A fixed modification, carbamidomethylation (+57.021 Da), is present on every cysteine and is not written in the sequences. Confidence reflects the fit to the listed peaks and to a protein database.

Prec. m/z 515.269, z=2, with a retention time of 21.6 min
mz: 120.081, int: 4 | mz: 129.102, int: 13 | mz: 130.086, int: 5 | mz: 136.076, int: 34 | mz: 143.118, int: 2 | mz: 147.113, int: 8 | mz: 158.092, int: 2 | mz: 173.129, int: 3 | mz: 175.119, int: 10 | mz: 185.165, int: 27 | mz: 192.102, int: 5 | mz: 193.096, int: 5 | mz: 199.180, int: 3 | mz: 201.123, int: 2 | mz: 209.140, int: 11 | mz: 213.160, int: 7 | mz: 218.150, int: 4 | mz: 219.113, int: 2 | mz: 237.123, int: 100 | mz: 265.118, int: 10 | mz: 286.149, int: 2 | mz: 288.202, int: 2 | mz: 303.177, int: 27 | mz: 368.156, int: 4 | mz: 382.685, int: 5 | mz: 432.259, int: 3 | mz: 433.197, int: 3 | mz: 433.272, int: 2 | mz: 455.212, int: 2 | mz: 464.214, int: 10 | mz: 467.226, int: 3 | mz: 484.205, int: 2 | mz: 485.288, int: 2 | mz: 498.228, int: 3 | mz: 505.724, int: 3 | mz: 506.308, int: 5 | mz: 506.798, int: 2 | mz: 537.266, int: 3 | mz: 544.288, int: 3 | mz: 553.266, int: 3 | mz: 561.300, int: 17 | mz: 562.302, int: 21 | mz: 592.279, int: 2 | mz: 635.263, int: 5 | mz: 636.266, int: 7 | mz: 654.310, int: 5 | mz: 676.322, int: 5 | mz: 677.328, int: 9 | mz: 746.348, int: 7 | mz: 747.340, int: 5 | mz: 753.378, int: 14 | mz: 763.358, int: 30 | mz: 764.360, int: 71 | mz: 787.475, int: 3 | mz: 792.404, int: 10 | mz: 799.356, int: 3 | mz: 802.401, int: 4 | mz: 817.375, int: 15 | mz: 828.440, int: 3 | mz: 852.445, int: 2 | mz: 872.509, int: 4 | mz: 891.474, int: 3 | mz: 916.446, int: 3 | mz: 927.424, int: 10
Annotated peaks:
129.10: y_1-H2O+
130.09: y_1-NH3+
136.08: immonium Y
147.11: y_1+
185.17: a_2+
213.16: b_2+
553.27: y_5+
654.31: y_6+
753.38: y_7-CH4SO+
817.38: y_7+
852.45: y_8-CH4SO+
916.45: y_8+
Peptide candidates:
1. IVYTTM(ox)ASK | 98%
Modified residues: oxidation on M6 | Chemical formula: C45H76N10O15S | Explained intensity: 22% | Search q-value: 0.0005 | Precursor neutral mass: 1028.523 Da

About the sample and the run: The sample: organism: Metallosphaera javensis; material: whole cells; treatment: none (host monoculture). Proteolytic enzyme: trypsin. Fragment spectra were generated by HCD and measured on Orbitrap Exploris 480.